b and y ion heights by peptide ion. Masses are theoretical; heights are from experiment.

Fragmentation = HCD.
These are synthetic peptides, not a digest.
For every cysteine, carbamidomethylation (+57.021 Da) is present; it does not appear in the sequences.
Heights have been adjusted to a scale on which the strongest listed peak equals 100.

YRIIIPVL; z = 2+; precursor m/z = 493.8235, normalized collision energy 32
- 132.102 = 68% = y1
- 273.674 = 12% = b4(2+)
- 320.172 = 11% = b2
- 433.256 = 14% = b3
- 441.307 = 9% = y4
- 546.340 = 100% = b4
- 659.424 = 4% = b5
- 855.545 = 93% = b7

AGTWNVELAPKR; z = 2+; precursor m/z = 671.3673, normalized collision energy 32
- 129.066 = 3% = b2
- 175.119 = 20% = y1
- 230.114 = 6% = b3
- 303.214 = 1% = y2
- 400.267 = 34% = y3
- 416.193 = 2% = b4
- 463.775 = 3% = y8(2+)
- 471.304 = 34% = y4
- 530.236 = 3% = b5
- 556.814 = 10% = y9(2+)
- 584.388 = 37% = y5
- 607.338 = 5% = y10(2+)
- 629.304 = 5% = b6
- 635.849 = 2% = y11(2+)
- 713.430 = 100% = y6
- 758.347 = 2% = b7
- 812.499 = 50% = y7
- 926.542 = 69% = y8
- 1112.621 = 12% = y9
- 1213.669 = 1% = y10

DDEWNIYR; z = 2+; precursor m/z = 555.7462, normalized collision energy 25
- 175.119 = 18% = y1
- 231.061 = 63% = b2
- 338.182 = 63% = y2
- 360.104 = 46% = b3
- 376.198 = 5% = y5(2+)
- 440.719 = 4% = y6(2+)
- 451.266 = 28% = y3
- 498.233 = 2% = y7(2+)
- 546.183 = 9% = b4
- 565.309 = 96% = y4
- 660.226 = 7% = b5
- 751.389 = 100% = y5
- 773.310 = 6% = b6
- 880.431 = 37% = y6
- 936.373 = 1% = b7
- 995.458 = 1% = y7

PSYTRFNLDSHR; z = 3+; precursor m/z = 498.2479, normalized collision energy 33
- 175.119 = 14% = y1
- 185.092 = 6% = b2
- 312.178 = 1% = y2
- 399.210 = 20% = y3
- 433.711 = 1% = b7(2+)
- 490.253 = 1% = b8(2+)
- 514.237 = 5% = y4
- 522.770 = 2% = y8(2+)
- 573.294 = 9% = y9(2+)
- 627.321 = 2% = y5
- 654.826 = 36% = y10(2+)
- 698.342 = 100% = y11(2+)
- 741.364 = 2% = y6
- 866.416 = 2% = b7
- 888.432 = 3% = y7

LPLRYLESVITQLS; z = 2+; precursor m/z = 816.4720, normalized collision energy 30
- 106.050 = 5% = y1
- 211.144 = 5% = b2
- 219.134 = 15% = y2
- 347.193 = 11% = y3
- 443.263 = 5% = b7(2+)
- 448.240 = 11% = y4
- 480.329 = 6% = b4
- 486.779 = 24% = b8(2+)
- 536.313 = 45% = b9(2+)
- 561.324 = 4% = y5
- 592.856 = 15% = b10(2+)
- 643.393 = 35% = b5
- 707.409 = 14% = b12(2+)
- 756.477 = 14% = b6
- 763.951 = 11% = b13(2+)
- 885.519 = 25% = b7
- 972.551 = 28% = b8
- 1071.620 = 100% = b9
- 1184.704 = 73% = b10
- 1285.751 = 28% = b11
- 1413.810 = 26% = b12

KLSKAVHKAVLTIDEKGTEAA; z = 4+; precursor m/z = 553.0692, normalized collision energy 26
- 161.092 = 36% = y2
- 242.186 = 2% = b2
- 382.742 = 2% = b7(2+)
- 392.592 = 7% = b11(3+)
- 410.688 = 2% = y8(2+)
- 426.275 = 19% = b12(3+)
- 446.790 = 6% = b8(2+)
- 457.313 = 2% = b4
- 463.970 = 24% = b13(3+)
- 467.230 = 6% = y9(2+)
- 482.309 = 8% = b9(2+)
- 502.312 = 16% = b14(3+)
- 531.843 = 19% = b10(2+)
- 545.326 = 3% = b15(3+)
- 576.299 = 6% = y6
- 588.024 = 2% = b16(3+)
- 588.385 = 35% = b11(2+)
- 607.031 = 2% = b17(3+)
- 627.419 = 1% = b6
- 638.909 = 64% = b12(2+)
- 640.714 = 8% = b18(3+)
- 683.728 = 100% = b19(3+)
- 694.392 = 2% = y20(3+)
- 695.451 = 19% = b13(2+)
- 705.341 = 10% = y7
- 707.407 = 79% = b20(3+)
- 752.964 = 12% = b14(2+)
- 764.478 = 2% = b7
- 817.485 = 10% = b15(2+)
- 820.368 = 43% = y8
- 881.533 = 3% = b16(2+)
- 933.452 = 7% = y9
- 1034.500 = 2% = y10

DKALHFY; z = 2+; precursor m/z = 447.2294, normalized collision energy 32
- 182.081 = 71% = y1
- 244.129 = 19% = b2
- 283.158 = 42% = b5(2+)
- 315.166 = 17% = b3
- 329.150 = 67% = y2
- 356.692 = 8% = b6(2+)
- 389.716 = 22% = y6(2+)
- 428.250 = 14% = b4
- 466.208 = 76% = y3
- 565.309 = 100% = b5
- 579.293 = 15% = y4
- 650.330 = 57% = y5
- 712.378 = 7% = b6
- 778.425 = 3% = y6

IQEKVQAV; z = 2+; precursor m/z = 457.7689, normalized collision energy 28
- 118.086 = 74% = y1
- 189.123 = 31% = y2
- 242.150 = 46% = b2
- 317.182 = 9% = y3
- 399.229 = 16% = b7(2+)
- 401.227 = 15% = y7(2+)
- 416.250 = 9% = y4
- 544.345 = 13% = y5
- 673.388 = 100% = y6
- 726.414 = 16% = b6
- 801.446 = 44% = y7

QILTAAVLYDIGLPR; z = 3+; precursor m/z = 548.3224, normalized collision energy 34
- 175.119 = 11% = y1
- 242.150 = 11% = b2
- 272.172 = 22% = y2
- 278.184 = 2% = y5(2+)
- 355.234 = 7% = b3
- 385.256 = 10% = y3
- 442.277 = 100% = y4
- 456.282 = 10% = b4
- 527.319 = 6% = b5
- 555.361 = 75% = y5
- 598.356 = 31% = b6
- 670.388 = 73% = y6
- 697.424 = 25% = b7
- 810.508 = 4% = b8
- 833.452 = 60% = y7
- 946.536 = 18% = y8
- 1045.604 = 1% = y9